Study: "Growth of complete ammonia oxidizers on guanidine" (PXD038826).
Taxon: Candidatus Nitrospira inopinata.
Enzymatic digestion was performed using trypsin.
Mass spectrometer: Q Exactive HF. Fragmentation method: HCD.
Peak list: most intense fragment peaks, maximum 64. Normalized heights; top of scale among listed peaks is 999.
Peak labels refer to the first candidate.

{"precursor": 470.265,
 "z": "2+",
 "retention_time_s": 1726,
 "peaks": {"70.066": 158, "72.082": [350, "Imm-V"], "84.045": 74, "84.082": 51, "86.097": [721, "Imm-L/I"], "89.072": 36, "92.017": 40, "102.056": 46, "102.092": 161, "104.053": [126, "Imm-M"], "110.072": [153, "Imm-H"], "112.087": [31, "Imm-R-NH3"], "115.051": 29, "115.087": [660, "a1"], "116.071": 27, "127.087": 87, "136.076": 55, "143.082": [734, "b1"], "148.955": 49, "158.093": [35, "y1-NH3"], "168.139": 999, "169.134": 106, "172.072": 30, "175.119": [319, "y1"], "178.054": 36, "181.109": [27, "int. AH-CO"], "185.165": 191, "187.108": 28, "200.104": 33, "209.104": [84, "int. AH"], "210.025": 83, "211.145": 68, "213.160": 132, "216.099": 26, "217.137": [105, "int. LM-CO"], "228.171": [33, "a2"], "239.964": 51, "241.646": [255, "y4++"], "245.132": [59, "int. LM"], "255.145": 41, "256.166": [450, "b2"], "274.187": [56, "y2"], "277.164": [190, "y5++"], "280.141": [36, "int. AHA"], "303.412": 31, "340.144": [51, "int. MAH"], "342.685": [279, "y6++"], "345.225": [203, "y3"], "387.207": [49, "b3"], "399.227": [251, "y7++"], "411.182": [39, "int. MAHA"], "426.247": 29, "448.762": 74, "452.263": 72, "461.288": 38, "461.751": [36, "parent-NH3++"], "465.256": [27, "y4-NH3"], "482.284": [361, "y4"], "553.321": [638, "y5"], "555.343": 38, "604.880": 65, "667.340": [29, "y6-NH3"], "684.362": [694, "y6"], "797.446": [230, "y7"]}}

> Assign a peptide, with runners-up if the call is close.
{"[Carbamyl]-VLMAHAVR": "fairly high"}

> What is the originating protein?
L-aspartate oxidase (nadB, A0A0S4KVA7), residues 139 to 146.

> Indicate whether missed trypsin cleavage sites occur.
No missed cleavages.